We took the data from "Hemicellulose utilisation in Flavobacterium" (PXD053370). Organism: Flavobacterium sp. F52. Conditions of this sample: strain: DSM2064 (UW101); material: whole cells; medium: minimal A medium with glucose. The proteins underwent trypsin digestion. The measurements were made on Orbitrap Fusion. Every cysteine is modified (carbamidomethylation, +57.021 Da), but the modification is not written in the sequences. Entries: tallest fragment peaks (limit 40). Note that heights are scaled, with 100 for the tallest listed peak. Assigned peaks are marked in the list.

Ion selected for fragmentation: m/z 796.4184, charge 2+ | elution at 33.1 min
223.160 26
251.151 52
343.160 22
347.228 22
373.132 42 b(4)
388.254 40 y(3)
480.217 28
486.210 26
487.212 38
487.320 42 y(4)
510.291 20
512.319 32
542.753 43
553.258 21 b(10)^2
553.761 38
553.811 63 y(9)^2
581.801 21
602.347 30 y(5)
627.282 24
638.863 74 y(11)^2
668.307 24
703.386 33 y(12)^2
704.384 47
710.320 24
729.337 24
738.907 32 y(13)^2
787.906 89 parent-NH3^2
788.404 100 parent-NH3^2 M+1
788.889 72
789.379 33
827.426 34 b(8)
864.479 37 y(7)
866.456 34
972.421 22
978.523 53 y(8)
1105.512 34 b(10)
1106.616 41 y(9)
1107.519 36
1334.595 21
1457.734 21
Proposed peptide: DAEGIKNVYDVLQK 99%
Bond coverage: 11 of 13
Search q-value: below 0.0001
Probable co-eluting peptide: HLDNFTNELYSIK [z=2] - 251.15 (b(2)), 347.23 (y(3)), 480.22 (b(4)), 510.29 (y(4)), 627.28 (b(5)), 866.46 (y(7)), 1334.60 (b(11))